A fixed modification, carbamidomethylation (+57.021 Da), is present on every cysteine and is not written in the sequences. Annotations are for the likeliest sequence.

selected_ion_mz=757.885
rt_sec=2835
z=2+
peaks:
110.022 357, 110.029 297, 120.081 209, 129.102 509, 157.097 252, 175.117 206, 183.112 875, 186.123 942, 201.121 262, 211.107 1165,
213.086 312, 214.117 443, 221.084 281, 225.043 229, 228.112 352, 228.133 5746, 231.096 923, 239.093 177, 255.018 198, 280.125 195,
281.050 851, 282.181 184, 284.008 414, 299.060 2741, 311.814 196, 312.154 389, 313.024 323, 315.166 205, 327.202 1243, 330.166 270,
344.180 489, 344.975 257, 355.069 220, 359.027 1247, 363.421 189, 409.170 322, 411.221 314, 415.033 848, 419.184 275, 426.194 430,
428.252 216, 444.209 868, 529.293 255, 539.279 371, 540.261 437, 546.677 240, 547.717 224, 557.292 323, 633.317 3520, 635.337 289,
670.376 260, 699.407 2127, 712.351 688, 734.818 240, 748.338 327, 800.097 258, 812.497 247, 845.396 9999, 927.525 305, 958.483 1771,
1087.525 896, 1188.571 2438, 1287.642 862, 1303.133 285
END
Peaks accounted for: 419.184 (y(3) +RED); 633.317 (y(5) +TL); 748.338 (y(6) +D); 845.396 (y(7) +P); 958.483 (y(8) +I); 1087.525 (y(9) +E); 1188.571 (y(10) +T); 1287.642 (y(11) +V); 228.133 (b(2) +IN); 327.202 (b(3) +V); 428.252 (b(4) +T); 557.292 (b(5) +E); 670.376 (b(6) +I); 211.107 (b(2)-17); 411.221 (b(4)-17); 539.279 (b(5)-18); 540.261 (b(5)-17); 529.293 (a(5)); 183.112 (internal VT-18); 186.123 (internal NV-28); 201.121 (internal VT); 213.086 (internal PD); 214.117 (internal NV); 231.096 (internal TE); 312.154 (internal VTE-18); 315.166 (internal NVT); 330.166 (internal VTE); 344.180 (internal TEI); 444.209 (internal NVTE)
Best candidate: INVTEIPDTLRED - high
Share of listed intensity explained: 69%; Bond coverage: 8 of 12; Taxon: Homo sapiens; Order not shown by the fragments: I1-N2, T9-L10, R11-D13

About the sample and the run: This one is from Homo sapiens. Spectra were acquired by HCD fragmentation.